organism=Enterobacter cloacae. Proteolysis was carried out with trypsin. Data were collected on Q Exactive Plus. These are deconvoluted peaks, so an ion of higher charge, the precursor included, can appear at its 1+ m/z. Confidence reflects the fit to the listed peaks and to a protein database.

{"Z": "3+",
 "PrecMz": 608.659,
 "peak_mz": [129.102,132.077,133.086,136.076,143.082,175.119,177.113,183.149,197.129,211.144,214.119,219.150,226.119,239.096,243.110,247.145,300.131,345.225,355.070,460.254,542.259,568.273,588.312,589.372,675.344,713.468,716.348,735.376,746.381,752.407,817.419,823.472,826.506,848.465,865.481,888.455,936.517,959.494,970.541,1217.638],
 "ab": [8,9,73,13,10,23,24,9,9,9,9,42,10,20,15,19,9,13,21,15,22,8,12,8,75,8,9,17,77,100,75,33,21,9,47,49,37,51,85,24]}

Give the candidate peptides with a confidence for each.
NQGLEPLIAAAASQDVAR (99%)

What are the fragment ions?
- y1, 175.12
- y3, 345.23
- y4, 460.25
- y5, 588.31
- y6, 675.34
- y7, 746.38
- y8, 817.42
- y9, 888.46
- y10, 959.49
- b2, 243.11
- b3, 300.13
- b5, 542.26
- b8, 865.48
- b9, 936.52
- b7-NH3, 735.38
- int AA, 143.08
- int PL-CO, 183.15
- int PL, 211.14
- int AAA, 214.12

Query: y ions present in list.
y1, y3, y4, y5, y6, y7, y8, y9 and y10.

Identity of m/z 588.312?
At m/z 588.312: y5, corresponding to the last 5 residues (QDVAR), charge 1+.

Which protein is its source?
Tar ligand binding domain-containing protein (HWQ14_16170, A0A7H8UGV2), residues 124 to 141.